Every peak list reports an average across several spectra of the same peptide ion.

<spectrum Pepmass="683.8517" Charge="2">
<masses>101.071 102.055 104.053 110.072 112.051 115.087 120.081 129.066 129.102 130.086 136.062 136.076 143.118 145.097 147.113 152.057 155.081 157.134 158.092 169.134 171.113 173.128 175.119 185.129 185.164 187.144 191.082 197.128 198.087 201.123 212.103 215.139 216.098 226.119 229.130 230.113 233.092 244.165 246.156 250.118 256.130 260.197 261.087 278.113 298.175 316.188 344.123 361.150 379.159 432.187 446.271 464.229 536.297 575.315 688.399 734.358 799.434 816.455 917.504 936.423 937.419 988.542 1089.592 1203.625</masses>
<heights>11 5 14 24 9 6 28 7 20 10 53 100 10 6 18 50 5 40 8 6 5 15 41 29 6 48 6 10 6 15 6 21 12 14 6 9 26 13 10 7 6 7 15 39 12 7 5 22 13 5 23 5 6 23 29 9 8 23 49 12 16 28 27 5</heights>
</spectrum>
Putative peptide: YNTATQLESIAR
Match probability: 99%
PTMs: none | Elemental formula: C58H95N17O21 | Calculated monoisotopic mass: 1365.6888 Da | Share of listed intensity explained: 56% | Bond coverage: 10 of 11 | Protein: Probable cyclic di-GMP phosphodiesterase PdeK (pdeK, P37649) | Protein's organism: Escherichia coli
Assignments: y1 +R = 175.12, y2 +A = 246.16, y4 +SI = 446.27, y5 +E = 575.32, y6 +L = 688.40, y7 +Q = 816.46, y8 +T = 917.50, y9 +A = 988.54, y10 +T = 1089.59, y11 +N = 1203.63, b2 +YN = 278.11, b3 +T = 379.16, y1-NH3 = 158.09, y2-NH3 = 229.13, y7-NH3 = 799.43, y10-H2O 2+ = 536.30, b2-NH3 = 261.09, b3-H2O = 361.15, b4-H2O = 432.19, a2 = 250.12, internal IA-CO = 157.13, internal SI-CO = 173.13, internal IA = 185.13, internal NT-H2O = 198.09, internal SI = 201.12, internal TQ-H2O = 212.10, internal NT = 216.10, internal TQ = 230.11, imm Q = 101.07, imm E = 102.06, imm Y = 136.08

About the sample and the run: Sample species: Escherichia coli. Fragmented using HCD.